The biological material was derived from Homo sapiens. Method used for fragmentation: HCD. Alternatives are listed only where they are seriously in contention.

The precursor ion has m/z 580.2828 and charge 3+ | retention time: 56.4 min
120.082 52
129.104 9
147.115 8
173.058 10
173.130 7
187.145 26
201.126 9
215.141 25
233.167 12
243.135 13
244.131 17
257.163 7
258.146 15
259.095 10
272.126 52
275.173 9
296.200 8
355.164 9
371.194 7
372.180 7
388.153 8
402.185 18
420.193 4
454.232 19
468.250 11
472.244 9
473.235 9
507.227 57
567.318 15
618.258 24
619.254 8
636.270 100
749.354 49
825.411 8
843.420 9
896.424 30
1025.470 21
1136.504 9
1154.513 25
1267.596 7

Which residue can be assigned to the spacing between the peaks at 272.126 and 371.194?
Gap: 99.068 | Match: valine (V) | Residue mass: 99.068

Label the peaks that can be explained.
147.12: y1; 507.23: y4; 636.27: y5; 749.35: y6; 896.42: y7; 1025.47: y8; 1154.51: y9; 1267.60: y10; 173.06: b2; 272.13: b3; 371.19: b4; 472.24: b5; 843.42: b8; 129.10: y1-H2O; 258.15: y2-H2O; 618.26: y5-H2O; 1136.50: y9-H2O; 454.23: b5-H2O; 567.32: b6-H2O; 825.41: b8-H2O; 244.13: a3; 173.13: internal VT-CO; 187.15: internal TI-CO; 201.13: internal VT; 215.14: internal TI; 243.14: internal IE; 259.10: internal EE; 372.18: internal IEE; 120.08: F immonium

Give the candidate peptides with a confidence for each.
DGVVTIEEFLEAC[Carbamidomethyl]Q[Deamidated]K (prob. 99%)

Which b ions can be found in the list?
b2, b3, b4, b5 and b8.

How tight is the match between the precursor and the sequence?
+7.7 ppm, based on a calculated m/z of 580.2783.

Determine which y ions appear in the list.
y1, y4, y5, y6, y7, y8, y9 and y10.